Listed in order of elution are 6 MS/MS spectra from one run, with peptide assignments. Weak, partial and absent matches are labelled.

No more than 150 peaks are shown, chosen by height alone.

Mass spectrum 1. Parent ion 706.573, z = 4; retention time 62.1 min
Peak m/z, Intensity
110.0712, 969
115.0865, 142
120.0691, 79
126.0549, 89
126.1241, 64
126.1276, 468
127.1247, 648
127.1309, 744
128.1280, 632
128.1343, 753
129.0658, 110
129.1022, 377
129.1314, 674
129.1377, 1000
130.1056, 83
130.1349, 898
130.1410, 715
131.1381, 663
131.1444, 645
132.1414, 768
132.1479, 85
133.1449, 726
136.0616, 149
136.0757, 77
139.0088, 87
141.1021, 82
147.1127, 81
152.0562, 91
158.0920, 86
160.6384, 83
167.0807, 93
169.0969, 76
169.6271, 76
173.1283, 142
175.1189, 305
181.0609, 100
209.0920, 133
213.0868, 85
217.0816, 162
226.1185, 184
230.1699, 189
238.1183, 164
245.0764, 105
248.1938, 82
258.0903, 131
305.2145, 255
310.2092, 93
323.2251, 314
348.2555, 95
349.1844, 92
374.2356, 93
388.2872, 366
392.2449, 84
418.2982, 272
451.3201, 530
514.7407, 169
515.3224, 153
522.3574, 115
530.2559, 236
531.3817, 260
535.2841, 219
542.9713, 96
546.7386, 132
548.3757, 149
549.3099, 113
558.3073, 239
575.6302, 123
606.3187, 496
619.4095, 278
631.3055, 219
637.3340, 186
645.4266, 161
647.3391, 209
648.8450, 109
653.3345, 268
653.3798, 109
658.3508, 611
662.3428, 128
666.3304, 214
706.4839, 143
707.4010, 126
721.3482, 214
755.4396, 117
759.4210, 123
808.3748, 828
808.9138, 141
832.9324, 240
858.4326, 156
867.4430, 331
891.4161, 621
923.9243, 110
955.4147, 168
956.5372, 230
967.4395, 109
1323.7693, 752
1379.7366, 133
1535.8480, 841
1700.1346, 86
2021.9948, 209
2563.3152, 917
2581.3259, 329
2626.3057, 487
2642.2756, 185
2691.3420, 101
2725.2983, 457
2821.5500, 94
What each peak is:
| m/z | ion |
|---|---|
| 175.1189 | y1 |
| 349.1844 | y3 |
| 535.2841 | y5 |
| 606.3187 | y6 |
| 721.3482 | y7 |
| 808.3748 | y8 |
| 955.4147 | y9 |
| 546.7386 | y10^2 |
| 418.2982 | b1 |
| 531.3817 | b2 |
| 158.0920 | y1-17 |
| 891.4161 | y9-64 |
| 514.7407 | y10-64^2 |
| 515.3224 | b7-98^2 |
| 110.0712 | imm H |
| 305.2145 | tag ion |
| 126.1241 | reporter |
| 126.1276 | reporter |
| 127.1247 | reporter |
| 127.1309 | reporter |
| 128.1280 | reporter |
| 128.1343 | reporter |
| 129.1314 | reporter |
| 129.1377 | reporter |
| 130.1349 | reporter |
| 130.1410 | reporter |
| 131.1381 | reporter |
| 131.1444 | reporter |
| 132.1414 | reporter |
| 132.1479 | reporter |
| 133.1449 | reporter |
Shortlist:
* [TMTpro]-ILVS[Phospho]SSRPQS[Phospho]PDHM[Oxidation]SDASVSSR: about even, 60%
* [TMTpro]-ILVSS[Phospho]SRPQS[Phospho]PDHM[Oxidation]SDASVSSR: less likely, 20%
* [TMTpro]-ILVSSS[Phospho]RPQS[Phospho]PDHM[Oxidation]SDASVSSR: less likely, 15%
Precursor neutral mass: 2822.263 Da

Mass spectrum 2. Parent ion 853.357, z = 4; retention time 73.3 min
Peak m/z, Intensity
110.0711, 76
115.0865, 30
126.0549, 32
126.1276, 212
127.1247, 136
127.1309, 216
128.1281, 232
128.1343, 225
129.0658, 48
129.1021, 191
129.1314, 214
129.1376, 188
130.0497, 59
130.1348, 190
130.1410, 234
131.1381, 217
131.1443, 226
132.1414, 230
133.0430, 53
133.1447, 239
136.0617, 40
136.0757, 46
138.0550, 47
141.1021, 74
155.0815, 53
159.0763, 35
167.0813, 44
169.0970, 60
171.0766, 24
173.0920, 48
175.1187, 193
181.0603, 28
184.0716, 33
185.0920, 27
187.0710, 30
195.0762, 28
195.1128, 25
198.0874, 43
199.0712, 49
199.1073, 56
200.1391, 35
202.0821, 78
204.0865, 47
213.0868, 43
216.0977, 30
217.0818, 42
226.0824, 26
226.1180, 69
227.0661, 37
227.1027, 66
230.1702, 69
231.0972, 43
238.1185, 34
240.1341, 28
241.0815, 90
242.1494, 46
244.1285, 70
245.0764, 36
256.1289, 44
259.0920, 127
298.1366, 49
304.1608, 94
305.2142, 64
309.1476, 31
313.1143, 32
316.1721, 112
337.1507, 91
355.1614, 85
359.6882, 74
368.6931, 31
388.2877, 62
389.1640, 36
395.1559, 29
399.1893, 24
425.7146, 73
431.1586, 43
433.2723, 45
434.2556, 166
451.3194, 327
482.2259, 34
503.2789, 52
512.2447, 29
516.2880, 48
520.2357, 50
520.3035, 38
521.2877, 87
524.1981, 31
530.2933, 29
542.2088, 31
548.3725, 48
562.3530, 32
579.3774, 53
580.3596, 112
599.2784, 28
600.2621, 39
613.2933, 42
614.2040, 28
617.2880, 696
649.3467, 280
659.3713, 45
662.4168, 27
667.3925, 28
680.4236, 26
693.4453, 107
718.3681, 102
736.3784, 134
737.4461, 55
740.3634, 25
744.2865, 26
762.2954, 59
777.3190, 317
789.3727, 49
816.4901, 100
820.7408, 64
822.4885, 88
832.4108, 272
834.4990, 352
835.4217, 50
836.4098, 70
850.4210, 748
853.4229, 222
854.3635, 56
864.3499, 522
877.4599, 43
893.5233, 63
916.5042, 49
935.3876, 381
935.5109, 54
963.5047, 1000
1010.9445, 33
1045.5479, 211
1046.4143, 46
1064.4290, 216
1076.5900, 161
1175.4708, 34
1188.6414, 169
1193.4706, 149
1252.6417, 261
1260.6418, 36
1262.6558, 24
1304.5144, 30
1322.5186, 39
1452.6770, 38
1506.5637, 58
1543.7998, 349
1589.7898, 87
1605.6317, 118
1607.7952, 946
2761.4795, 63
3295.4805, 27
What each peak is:
| m/z | ion |
|---|---|
| 175.1187 | y1 |
| 304.1608 | y2 |
| 520.2357 | y4 |
| 617.2880 | y5 |
| 309.1476 | y5^2 |
| 777.3190 | y6 |
| 389.1640 | y6^2 |
| 864.3499 | y7 |
| 935.3876 | y8 |
| 1064.4290 | y9 |
| 1193.4706 | y10 |
| 1322.5186 | y11 |
| 434.2556 | b1 |
| 521.2877 | b2 |
| 649.3467 | b3 |
| 736.3784 | b4 |
| 850.4210 | b5 |
| 963.5047 | b6 |
| 1076.5900 | b7 |
| 1262.6558 | b9 |
| 599.2784 | y5-18 |
| 600.2621 | y5-17 |
| 1046.4143 | y9-18 |
| 1175.4708 | y10-18 |
| 1304.5144 | y11-18 |
| 1506.5637 | y13-98 |
| 1605.6317 | y14-98 |
| 503.2789 | b2-18 |
| 718.3681 | b4-18 |
| 832.4108 | b5-18 |
| 935.5109 | a6 |
| 159.0763 | internal AS |
| 167.0813 | internal PS-18 |
| 184.0716 | internal SN-18 |
| 185.0920 | internal PS |
| 187.0710 | internal AD |
| 198.0874 | internal SQ-18 |
| 199.0712 | internal SE-18 |
| 202.0821 | internal SN |
| 216.0977 | internal SQ |
| 217.0818 | internal SE |
| 227.0661 | internal DE-18 |
| 231.0972 | internal EE-28 |
| 241.0815 | internal EE-18 |
| 245.0764 | internal DE |
| 259.0920 | internal EE |
| 133.0430 | imm C(cam) |
| 305.2142 | tag ion |
| 126.1276 | reporter |
| 127.1247 | reporter |
| 127.1309 | reporter |
| 128.1281 | reporter |
| 128.1343 | reporter |
| 129.1314 | reporter |
| 129.1376 | reporter |
| 130.1348 | reporter |
| 130.1410 | reporter |
| 131.1381 | reporter |
| 131.1443 | reporter |
| 132.1414 | reporter |
| 133.1447 | reporter |
Shortlist:
* [TMTpro]-ESQSNLIADGDGSEVS[Phospho]DEEEASC[Carbamidomethyl]PSEER: highly likely, 90%
* [TMTpro]-ESQSNLIADGDGS[Phospho]EVSDEEEASC[Carbamidomethyl]PSEER: less likely, 5%
Chemical formula: C125[13C]7H210N35[15N]2O64PS
Calculated mass: 3409.3949 Da
Precursor neutral mass: 3409.399 Da

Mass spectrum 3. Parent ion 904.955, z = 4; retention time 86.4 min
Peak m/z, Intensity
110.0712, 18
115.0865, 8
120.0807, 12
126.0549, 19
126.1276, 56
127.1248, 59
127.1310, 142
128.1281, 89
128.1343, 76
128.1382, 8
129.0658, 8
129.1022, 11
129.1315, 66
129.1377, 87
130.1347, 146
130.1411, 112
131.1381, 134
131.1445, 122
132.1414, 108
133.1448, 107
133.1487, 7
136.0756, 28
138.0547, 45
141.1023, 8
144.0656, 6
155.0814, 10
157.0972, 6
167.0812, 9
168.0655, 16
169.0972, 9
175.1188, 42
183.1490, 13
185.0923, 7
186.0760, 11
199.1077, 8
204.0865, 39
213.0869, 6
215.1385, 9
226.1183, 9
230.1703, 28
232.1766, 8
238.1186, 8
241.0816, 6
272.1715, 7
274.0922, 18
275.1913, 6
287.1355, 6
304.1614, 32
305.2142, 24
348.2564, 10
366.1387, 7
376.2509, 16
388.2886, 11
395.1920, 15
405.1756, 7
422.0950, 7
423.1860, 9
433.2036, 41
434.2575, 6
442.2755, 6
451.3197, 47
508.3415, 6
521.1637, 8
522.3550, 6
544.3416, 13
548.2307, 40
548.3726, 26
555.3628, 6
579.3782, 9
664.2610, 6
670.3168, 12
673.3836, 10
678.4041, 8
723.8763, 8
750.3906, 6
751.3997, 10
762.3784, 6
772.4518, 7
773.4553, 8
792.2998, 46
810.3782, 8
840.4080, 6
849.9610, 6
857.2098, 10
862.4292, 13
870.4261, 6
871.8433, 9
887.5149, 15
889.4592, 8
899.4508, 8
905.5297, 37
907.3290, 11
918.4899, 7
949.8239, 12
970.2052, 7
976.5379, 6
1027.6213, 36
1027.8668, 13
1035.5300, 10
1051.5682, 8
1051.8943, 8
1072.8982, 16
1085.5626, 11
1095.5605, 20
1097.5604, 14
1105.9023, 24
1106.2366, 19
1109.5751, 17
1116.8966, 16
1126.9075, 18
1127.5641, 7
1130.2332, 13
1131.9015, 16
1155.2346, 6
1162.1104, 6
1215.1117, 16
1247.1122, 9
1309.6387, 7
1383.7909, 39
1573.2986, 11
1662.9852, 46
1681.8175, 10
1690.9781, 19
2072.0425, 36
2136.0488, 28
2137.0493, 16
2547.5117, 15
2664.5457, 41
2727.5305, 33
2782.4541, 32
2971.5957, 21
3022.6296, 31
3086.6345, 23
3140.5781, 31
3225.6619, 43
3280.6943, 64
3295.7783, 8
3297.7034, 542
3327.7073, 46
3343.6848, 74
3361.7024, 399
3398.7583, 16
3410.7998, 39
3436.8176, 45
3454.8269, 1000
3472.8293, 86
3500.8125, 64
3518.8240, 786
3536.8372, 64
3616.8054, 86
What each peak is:
| m/z | ion |
|---|---|
| 175.1188 | y1 |
| 304.1614 | y2 |
| 433.2036 | y3 |
| 548.2307 | y4 |
| 792.2998 | y6 |
| 907.3290 | y7 |
| 670.3168 | y8^2 |
| 762.3784 | y10^2 |
| 1681.8175 | y12 |
| 2136.0488 | y16 |
| 376.2509 | b1 |
| 870.4261 | b5 |
| 287.1355 | y2-17 |
| 2072.0425 | y16-64 |
| 2782.4541 | y23-64 |
| 544.3416 | b3-98 |
| 673.3836 | b4-98 |
| 772.4518 | b5-98 |
| 1027.6213 | b7-98 |
| 1383.7909 | b11-98 |
| 1690.9781 | b14-98 |
| 2727.5305 | b21-98 |
| 2971.5957 | b23-98 |
| 3086.6345 | b24-98 |
| 348.2564 | a1 |
| 3616.8054 | parent |
| 305.2142 | tag ion |
| 126.1276 | reporter |
| 127.1248 | reporter |
| 127.1310 | reporter |
| 128.1281 | reporter |
| 128.1343 | reporter |
| 128.1382 | reporter |
| 129.1315 | reporter |
| 129.1377 | reporter |
| 130.1347 | reporter |
| 130.1411 | reporter |
| 131.1381 | reporter |
| 131.1445 | reporter |
| 132.1414 | reporter |
| 133.1448 | reporter |
| 133.1487 | reporter |
| 2137.0493 | y16+i |
Shortlist:
* [TMTpro]-AVS[Phospho]EVVRPASTPPIM[Oxidation]ASAIK[TMTpro]DEDDEER: highly likely, 85%
* anything else: less likely, 15%
Chemical formula: C138[13C]14H253N36[15N]4O56PS
Calculated mass: 3615.7989 Da
Precursor neutral mass: 3615.791 Da

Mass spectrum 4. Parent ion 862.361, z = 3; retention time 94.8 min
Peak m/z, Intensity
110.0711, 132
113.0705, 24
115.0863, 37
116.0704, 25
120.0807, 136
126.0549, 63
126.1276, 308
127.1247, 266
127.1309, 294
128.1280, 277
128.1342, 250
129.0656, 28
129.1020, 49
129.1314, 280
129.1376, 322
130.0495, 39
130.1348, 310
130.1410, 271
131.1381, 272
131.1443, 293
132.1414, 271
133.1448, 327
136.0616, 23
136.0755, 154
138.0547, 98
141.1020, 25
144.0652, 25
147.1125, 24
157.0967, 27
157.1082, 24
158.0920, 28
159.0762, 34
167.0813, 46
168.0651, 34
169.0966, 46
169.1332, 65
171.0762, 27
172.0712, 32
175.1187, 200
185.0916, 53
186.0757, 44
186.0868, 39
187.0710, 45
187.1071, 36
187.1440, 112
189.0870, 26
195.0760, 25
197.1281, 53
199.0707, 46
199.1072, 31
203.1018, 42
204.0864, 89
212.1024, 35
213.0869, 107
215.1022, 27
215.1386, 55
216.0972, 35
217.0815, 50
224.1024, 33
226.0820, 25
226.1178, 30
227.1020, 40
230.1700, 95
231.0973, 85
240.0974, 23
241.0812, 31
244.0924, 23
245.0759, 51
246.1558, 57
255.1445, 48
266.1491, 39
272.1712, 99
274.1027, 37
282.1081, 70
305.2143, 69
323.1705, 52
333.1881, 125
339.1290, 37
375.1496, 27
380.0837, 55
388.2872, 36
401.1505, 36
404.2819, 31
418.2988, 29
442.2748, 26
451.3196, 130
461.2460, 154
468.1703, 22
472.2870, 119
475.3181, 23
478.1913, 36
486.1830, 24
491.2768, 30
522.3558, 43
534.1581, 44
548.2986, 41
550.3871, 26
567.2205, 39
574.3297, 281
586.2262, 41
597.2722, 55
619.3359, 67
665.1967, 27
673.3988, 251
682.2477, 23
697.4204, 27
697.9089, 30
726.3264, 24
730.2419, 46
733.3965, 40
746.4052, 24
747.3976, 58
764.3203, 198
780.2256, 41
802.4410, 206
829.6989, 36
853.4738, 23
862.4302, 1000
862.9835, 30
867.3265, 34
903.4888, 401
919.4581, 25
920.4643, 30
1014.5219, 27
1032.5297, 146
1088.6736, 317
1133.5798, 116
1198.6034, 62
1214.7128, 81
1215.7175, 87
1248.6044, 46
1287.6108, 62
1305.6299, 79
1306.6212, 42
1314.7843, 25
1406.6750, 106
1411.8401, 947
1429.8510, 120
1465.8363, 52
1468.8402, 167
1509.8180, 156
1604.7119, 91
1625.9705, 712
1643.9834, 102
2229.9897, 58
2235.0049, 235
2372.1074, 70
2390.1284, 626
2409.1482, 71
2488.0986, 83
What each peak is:
| m/z | ion |
|---|---|
| 175.1187 | y1 |
| 246.1558 | y2 |
| 333.1881 | y3 |
| 461.2460 | y4 |
| 574.3297 | y5 |
| 673.3988 | y6 |
| 802.4410 | y7 |
| 903.4888 | y8 |
| 1032.5297 | y9 |
| 1133.5798 | y10 |
| 1248.6044 | y11 |
| 1305.6299 | y12 |
| 1406.6750 | y13 |
| 215.1022 | b2 |
| 157.1082 | y1-18 |
| 158.0920 | y1-17 |
| 1014.5219 | y9-18 |
| 1287.6108 | y12-18 |
| 730.2419 | b7-18 |
| 187.1071 | a2 |
| 829.6989 | parent-98^3 |
| 274.1027 | internal TGD |
| 375.1496 | internal TGDT |
| 380.0837 | internal PDS[Phospho] |
| 401.1505 | internal PGMD |
| 534.1581 | internal PDS[Phospho]PG |
| 586.2262 | internal PGMDGQ |
| 665.1967 | internal PDS[Phospho]PGM |
| 126.1276 | reporter |
| 127.1247 | reporter |
| 127.1309 | reporter |
| 128.1280 | reporter |
| 128.1342 | reporter |
| 129.1314 | reporter |
| 129.1376 | reporter |
| 130.1348 | reporter |
| 130.1410 | reporter |
| 131.1381 | reporter |
| 131.1443 | reporter |
| 132.1414 | reporter |
| 133.1448 | reporter |
Shortlist:
* [Acetyl]-ATPDS[Phospho]PGMDGQTGDTETEVLQSAR: more likely than not, 70%
* [Acetyl]-AT[Phospho]PDSPGMDGQTGDTETEVLQSAR: less likely, 25%
Precursor neutral mass: 2584.061 Da

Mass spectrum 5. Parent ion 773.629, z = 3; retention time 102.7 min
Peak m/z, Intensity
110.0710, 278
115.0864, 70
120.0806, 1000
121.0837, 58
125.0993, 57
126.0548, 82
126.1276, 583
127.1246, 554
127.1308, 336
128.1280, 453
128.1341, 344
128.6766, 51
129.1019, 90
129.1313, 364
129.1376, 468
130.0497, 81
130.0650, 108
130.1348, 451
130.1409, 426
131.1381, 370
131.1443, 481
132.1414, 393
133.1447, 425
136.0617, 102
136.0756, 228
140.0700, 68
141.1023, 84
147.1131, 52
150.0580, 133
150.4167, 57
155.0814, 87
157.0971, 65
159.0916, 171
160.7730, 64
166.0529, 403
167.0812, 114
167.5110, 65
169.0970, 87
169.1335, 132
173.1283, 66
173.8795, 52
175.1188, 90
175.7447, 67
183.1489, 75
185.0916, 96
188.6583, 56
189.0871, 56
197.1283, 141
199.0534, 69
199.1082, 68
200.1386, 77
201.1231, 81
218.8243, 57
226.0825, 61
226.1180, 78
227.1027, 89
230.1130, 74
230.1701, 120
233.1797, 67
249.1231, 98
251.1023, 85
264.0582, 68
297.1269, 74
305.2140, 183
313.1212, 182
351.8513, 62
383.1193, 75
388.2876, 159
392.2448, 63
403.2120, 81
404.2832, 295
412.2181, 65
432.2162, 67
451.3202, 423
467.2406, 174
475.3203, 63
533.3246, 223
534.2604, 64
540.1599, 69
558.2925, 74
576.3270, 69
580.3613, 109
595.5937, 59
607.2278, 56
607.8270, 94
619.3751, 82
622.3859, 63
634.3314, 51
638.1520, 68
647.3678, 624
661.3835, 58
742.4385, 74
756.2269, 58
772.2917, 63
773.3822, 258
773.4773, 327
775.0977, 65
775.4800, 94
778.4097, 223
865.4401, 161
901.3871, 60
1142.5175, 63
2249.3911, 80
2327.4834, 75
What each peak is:
| m/z | ion |
|---|---|
| 166.0529 | y1 |
| 313.1212 | y2 |
| 404.2832 | b1 |
| 533.3246 | b2 |
| 647.3678 | b3 |
| 778.4097 | b4 |
| 865.4401 | b5 |
| 249.1231 | y2-64 |
| 619.3751 | a3 |
| 120.0806 | imm F |
| 305.2140 | tag ion |
| 126.1276 | reporter |
| 127.1246 | reporter |
| 127.1308 | reporter |
| 128.1280 | reporter |
| 128.1341 | reporter |
| 129.1313 | reporter |
| 129.1376 | reporter |
| 130.1348 | reporter |
| 130.1409 | reporter |
| 131.1381 | reporter |
| 131.1443 | reporter |
| 132.1414 | reporter |
| 133.1447 | reporter |
| 121.0837 | imm F+i |
Shortlist:
* [TMTpro]-VENMSS[Phospho]NQDGNDSDEFM[Oxidation]: about even, 55%
* [TMTpro]-VENMSSNQDGNDS[Phospho]DEFM[Oxidation]: less likely, 35%
Precursor neutral mass: 2317.865 Da

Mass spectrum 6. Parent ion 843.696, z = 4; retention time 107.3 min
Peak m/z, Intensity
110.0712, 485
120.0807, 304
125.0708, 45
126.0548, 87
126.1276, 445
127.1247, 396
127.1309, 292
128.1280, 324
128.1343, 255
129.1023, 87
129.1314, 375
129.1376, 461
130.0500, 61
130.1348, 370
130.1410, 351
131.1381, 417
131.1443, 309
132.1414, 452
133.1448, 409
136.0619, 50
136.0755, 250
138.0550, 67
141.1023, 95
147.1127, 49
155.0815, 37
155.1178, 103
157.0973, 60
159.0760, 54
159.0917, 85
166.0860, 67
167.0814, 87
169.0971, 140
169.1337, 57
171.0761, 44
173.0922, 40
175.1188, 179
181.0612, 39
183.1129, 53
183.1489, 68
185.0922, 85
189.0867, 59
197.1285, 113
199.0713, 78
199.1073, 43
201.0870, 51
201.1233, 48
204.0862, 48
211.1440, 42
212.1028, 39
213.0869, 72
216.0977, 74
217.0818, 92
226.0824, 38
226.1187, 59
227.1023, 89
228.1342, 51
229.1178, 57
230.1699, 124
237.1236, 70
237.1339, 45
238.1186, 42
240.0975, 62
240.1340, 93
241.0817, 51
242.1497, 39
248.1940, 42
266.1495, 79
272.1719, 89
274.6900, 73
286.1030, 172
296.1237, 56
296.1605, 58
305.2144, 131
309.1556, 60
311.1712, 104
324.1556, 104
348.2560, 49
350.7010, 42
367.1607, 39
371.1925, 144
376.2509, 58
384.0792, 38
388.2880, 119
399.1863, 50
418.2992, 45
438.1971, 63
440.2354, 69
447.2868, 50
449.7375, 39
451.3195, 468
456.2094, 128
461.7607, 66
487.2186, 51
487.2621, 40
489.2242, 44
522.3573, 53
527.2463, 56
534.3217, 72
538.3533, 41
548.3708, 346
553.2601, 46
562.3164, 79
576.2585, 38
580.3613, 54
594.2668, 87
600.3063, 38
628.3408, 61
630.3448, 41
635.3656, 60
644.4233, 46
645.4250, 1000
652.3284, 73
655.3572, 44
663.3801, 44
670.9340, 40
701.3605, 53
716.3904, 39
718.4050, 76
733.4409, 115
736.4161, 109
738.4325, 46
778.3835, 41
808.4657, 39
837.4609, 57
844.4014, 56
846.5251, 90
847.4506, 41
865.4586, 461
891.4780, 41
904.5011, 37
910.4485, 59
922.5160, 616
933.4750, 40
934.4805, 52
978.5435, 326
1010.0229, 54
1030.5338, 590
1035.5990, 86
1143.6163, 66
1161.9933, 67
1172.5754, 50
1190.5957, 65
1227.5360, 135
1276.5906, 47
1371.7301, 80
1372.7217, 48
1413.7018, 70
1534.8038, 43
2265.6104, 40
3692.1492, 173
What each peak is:
| m/z | ion |
|---|---|
| 451.3195 | y1 |
| 548.3708 | y2 |
| 274.6900 | y2^2 |
| 645.4250 | y3 |
| 847.4506 | y12^2 |
| 376.2509 | b1 |
| 447.2868 | b2 |
| 534.3217 | b3 |
| 635.3656 | b4 |
| 736.4161 | b5 |
| 865.4586 | b6 |
| 978.5435 | b7 |
| 718.4050 | b5-18 |
| 348.2560 | a1 |
| 837.4609 | a6 |
| 324.1556 | internal PPE |
| 487.2186 | internal PPEY |
| 600.3063 | internal PPEYL |
| 136.0755 | imm Y |
| 305.2144 | tag ion |
| 126.1276 | reporter |
| 127.1247 | reporter |
| 127.1309 | reporter |
| 128.1280 | reporter |
| 128.1343 | reporter |
| 129.1314 | reporter |
| 129.1376 | reporter |
| 130.1348 | reporter |
| 130.1410 | reporter |
| 131.1381 | reporter |
| 131.1443 | reporter |
| 132.1414 | reporter |
| 133.1448 | reporter |
Shortlist:
* [TMTpro]-AASTTELPPEYLTS[Phospho]PLSQQSQLPPK[TMTpro]: about even, 45%
* [TMTpro]-AASTTELPPEYLTSPLSQQS[Phospho]QLPPK[TMTpro]: less likely, 20%
* [TMTpro]-AASTTELPPEYLTSPLS[Phospho]QQSQLPPK[TMTpro]: less likely, 10%
* [TMTpro]-AASTTELPPEY[Phospho]LTSPLSQQSQLPPK[TMTpro]: less likely, 10%
* anything else: less likely, 15%
Precursor neutral mass: 3370.755 Da

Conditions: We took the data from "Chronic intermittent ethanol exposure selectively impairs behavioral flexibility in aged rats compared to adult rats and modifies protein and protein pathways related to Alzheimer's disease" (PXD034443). The sample was sourced from Rattus norvegicus. The sample: material: hippocampus; time: young adult (8 weeks old at start); extract: phosphopeptide enrichment; tmt mix: ethanol gavage and water gavage rats; fraction: 3. The proteins were cleaved with trypsin. Mass spectrometer: Q Exactive HF.